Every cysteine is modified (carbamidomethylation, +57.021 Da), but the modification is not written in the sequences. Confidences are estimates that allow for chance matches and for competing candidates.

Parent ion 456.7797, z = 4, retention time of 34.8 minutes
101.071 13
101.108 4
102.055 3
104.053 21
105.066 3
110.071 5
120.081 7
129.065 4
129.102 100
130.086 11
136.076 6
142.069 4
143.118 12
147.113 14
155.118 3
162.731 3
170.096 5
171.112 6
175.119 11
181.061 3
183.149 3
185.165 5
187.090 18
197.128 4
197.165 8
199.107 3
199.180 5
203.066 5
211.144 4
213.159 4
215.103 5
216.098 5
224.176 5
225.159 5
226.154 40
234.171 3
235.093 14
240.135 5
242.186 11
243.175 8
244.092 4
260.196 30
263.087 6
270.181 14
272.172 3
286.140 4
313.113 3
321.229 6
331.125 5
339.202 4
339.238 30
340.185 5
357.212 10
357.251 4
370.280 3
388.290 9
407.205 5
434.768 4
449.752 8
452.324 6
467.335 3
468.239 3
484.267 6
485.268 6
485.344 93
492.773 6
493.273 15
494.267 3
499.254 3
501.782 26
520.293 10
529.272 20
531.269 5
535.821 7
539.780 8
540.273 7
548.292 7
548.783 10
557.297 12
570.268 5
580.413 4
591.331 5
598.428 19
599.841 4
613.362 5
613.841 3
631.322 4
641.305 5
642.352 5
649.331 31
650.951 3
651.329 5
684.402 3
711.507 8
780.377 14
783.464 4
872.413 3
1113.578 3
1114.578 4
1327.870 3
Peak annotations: 147.113 = y1 +K | 260.196 = y2 +I | 388.290 = y3 +K | 485.344 = y4 +P | 243.175 = y4^2+ | 598.428 = y5 +L | 711.507 = y6 +I | 242.186 = b2 +KI | 357.212 = b3 +D | 485.268 = b4 +Q | 613.362 = b5 +K | 684.402 = b6 +A | 783.464 = b7 +V | 449.752 = b8^2+ +D | 493.273 = b9^2+ +S | 1113.578 = b10 +Q | 557.297 = b10^2+ | 613.841 = b11^2+ +I | 129.102 = y1-18 | 130.086 = y1-17 | 370.280 = y3-18 | 467.335 = y4-18 | 224.176 = b2-18 | 225.159 = b2-17 | 339.202 = b3-18 | 340.185 = b3-17 | 468.239 = b4-17 | 484.267 = b9-18^2+ | 548.292 = b10-18^2+ | 548.783 = b10-17^2+ | 101.108 = a1 | 286.140 = int. AVD | 313.113 = int. DSQ-18 | 331.125 = int. DSQ | 339.238 = int. LPK | 452.324 = int. ILPK | 101.071 = Imm-Q | 1114.578 = b10 iso1
Candidate peptides:
1. KIDQKAVDSQILPKIK	99%
Calculated monoisotopic mass: 1823.0880 Da
Bond coverage: 14 of 15
From protein: Large ribosomal subunit protein eL6 (RPL6, Q02878)
Protein positions: 247-262
Taxon: Homo sapiens

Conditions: Species sampled: Homo sapiens. The proteins had been digested by trypsin. Tandem mass spectra were obtained on Orbitrap Exploris 240 by means of HCD fragmentation.